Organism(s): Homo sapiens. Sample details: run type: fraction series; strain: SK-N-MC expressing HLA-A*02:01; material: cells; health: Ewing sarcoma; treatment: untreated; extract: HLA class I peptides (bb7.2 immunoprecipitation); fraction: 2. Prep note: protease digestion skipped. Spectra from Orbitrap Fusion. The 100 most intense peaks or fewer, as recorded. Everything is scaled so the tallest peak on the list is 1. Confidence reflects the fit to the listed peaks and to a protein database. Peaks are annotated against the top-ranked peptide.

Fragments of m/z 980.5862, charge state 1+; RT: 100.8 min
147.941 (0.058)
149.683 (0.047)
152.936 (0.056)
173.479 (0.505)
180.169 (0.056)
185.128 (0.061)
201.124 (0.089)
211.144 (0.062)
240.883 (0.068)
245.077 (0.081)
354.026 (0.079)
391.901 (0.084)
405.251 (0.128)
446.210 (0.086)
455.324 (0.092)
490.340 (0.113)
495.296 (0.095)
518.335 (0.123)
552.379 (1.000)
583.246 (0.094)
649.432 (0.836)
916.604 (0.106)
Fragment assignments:
ion	m/z
y4	455.324
y5 +P	552.379
y6 +P	649.432
b2 +AL	185.128
int PL	211.144
int PPPL	405.251
int PPPLL	518.335
Likeliest peptide: ALM[Oxidation]PPPLLL
Probability: 98%
PTMs: oxidation on M3
Matched intensity: 59%
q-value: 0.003
Source protein: Transmembrane protein 59-like (TMEM59L, Q9UK28)
Residues: 5-13
Precursor neutral mass: 979.579 Da